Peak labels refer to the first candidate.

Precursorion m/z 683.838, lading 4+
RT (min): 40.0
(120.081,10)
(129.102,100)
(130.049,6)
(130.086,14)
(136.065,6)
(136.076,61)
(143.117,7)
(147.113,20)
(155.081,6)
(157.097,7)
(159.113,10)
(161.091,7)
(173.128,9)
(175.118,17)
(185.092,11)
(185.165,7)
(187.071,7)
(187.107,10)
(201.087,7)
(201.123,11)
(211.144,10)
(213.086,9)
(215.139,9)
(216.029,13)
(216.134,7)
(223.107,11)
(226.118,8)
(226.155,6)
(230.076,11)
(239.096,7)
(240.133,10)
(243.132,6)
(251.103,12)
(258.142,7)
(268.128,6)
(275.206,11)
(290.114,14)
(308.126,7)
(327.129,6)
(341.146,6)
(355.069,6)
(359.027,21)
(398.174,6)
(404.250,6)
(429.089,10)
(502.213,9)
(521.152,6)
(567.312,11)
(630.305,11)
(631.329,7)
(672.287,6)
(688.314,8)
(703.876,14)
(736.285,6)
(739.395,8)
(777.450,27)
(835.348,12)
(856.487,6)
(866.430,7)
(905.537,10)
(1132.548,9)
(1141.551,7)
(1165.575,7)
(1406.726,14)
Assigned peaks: 129.102 y1-H2O; 130.086 y1-NH3; 136.076 imm. Y; 147.113 y1; 159.113 a2; 187.107 b2; 240.133 internal-LGS-H2O; 258.142 internal-LGS; 275.206 y2; 290.114 internal-GSY-H2O; 308.126 internal-GSY; 404.250 y3; 502.213 internal-KDEE; 521.152 internal-DEEM[Oxidation]; 567.312 y4; 630.305 internal-PSTTDK; 688.314 b6; 703.876 y12²⁺; 739.395 y13²⁺; 777.450 y6; 835.348 b7; 905.537 y7
Proposed peptide: VSKDEEM[Oxidation]LGSYAPSTTDKPIYEKK
Confidence in the match: 90%
Chemical formula: C119H190N28O43S; Theoretical neutral mass: 2731.3262 Da; Bond coverage: 11 of 23; Precursor neutral mass: 2731.323 Da; Residues whose order the peaks leave open: V1-S2, K3-E6, L8-Y11, P13-D17, P19-I20

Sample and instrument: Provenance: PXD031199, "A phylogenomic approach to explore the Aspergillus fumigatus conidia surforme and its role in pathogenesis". Recorded for this sample: material: conidial surface peptides (trypsin shaving); medium: potato dextrose agar. The proteins underwent trypsin digestion. Acquisition instrument: Q Exactive HF.